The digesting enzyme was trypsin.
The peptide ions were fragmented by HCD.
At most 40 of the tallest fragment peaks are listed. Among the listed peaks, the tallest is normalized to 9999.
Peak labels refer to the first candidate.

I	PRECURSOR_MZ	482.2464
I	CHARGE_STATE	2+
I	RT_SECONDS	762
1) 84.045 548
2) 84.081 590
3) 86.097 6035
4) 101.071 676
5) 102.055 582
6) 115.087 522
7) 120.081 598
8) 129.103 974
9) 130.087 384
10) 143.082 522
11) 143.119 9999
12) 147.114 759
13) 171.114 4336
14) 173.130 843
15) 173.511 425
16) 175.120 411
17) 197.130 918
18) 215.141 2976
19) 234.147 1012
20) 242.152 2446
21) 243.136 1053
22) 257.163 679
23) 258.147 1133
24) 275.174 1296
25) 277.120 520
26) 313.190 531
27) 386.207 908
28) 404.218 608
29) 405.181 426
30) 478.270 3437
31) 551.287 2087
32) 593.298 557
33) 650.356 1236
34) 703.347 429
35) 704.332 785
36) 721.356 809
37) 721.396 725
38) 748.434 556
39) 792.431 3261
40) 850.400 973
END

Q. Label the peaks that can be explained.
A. 147.114 y1 +K; 234.147 y2 +S; 478.270 y4 +PF; 593.298 y5 +D; 721.356 y6 +Q; 850.400 y7 +E; 243.136 b2 +LE; 129.103 y1-H2O; 130.087 y1-NH3; 703.347 y6-H2O; 704.332 y6-NH3; 215.141 a2; 84.045 imm(E-H2O); 84.081 imm(K-NH3); 86.097 imm(L/I); 101.071 imm(Q); 102.055 imm(E); 120.081 imm(F)

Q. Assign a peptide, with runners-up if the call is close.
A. LEQDPFSK
Conf.: high

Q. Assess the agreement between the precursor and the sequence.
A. +7.6 ppm, based on a calculated m/z of 482.2427.

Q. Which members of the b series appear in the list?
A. b2.

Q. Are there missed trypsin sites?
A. Missed cleavages: none.

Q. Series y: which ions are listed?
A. y1, y2, y4, y5, y6 and y7.